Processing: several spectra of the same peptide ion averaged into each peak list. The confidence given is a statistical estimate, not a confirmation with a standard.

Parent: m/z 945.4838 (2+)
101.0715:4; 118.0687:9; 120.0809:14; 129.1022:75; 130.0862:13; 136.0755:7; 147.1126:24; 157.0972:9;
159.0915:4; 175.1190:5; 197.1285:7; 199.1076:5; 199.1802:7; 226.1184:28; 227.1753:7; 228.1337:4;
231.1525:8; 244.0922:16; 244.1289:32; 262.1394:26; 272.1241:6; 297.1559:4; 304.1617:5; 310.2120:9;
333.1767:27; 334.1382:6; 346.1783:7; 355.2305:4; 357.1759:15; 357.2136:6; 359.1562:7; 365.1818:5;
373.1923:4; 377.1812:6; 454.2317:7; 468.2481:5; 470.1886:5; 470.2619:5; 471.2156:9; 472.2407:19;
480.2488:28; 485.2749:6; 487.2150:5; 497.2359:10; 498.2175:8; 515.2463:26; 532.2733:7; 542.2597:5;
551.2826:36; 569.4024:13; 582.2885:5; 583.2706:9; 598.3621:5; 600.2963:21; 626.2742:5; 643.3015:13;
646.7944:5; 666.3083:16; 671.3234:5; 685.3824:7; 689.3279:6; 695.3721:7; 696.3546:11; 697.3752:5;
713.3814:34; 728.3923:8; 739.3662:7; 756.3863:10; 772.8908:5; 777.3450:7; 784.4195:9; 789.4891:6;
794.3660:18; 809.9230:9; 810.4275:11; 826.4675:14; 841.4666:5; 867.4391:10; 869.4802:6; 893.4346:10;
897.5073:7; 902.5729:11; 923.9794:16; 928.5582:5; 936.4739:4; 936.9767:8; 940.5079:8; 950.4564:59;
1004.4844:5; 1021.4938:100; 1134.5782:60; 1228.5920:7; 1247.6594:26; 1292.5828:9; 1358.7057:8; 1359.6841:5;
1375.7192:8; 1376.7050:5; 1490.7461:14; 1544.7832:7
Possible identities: {"[Carbamyl]-LDKDQLIAGVQDAFADK": "99%"}
PTMs: carbamylation on the N-terminus | Bond coverage: 16 of 16 | Source protein: FKBP-type peptidyl-prolyl cis-trans isomerase FkpA (fkpA, P45523) | Organism: Escherichia coli | Order taken from the database: none
Assigned peaks:
m/z 1021.4938: y(10)
m/z 129.1022: a(1)
m/z 1134.5782: y(11)
m/z 950.4564: y(9)
m/z 551.2826: y(5)
m/z 244.1289: a(2)
m/z 480.2488: y(4)
m/z 333.1767: y(3)
m/z 1247.6594: y(12)
m/z 515.2463: b(4)
m/z 262.1394: y(2)
m/z 147.1126: y(1)
m/z 794.3660: y(7)
m/z 666.3083: y(6)
m/z 244.0922: int DQ
m/z 357.1759: int DQL
m/z 120.0809: imm F
m/z 1490.7461: y(14)
m/z 643.3015: b(5)
m/z 130.0862: y(1)-17
m/z 810.4275: y(15)^2+i
m/z 497.2359: b(4)-18
m/z 756.3863: b(6)
m/z 893.4346: y(8)
m/z 867.4391: y(16)^2
m/z 157.0972: b(1)
m/z 809.9230: y(15)^2
m/z 1375.7192: y(13)
m/z 940.5079: b(8)
m/z 936.9767: parent-17^2
m/z 728.3923: a(6)
m/z 498.2175: b(4)-17
m/z 359.1562: int DKD
m/z 199.1802: int LI-28
m/z 777.3450: y(7)-17
m/z 739.3662: b(6)-17
m/z 227.1753: int LI
m/z 334.1382: int DAF
m/z 272.1241: b(2)
m/z 485.2749: int KDQL
m/z 470.2619: int DQLI
m/z 626.2742: b(5)-17
m/z 487.2150: int DKDQ
m/z 1376.7050: y(13)+i
m/z 355.2305: int QLI
m/z 228.1337: int VQ
m/z 101.0715: imm Q
m/z 936.4739: parent-18^2

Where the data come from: Organism: Escherichia coli. Fragmentation | HCD.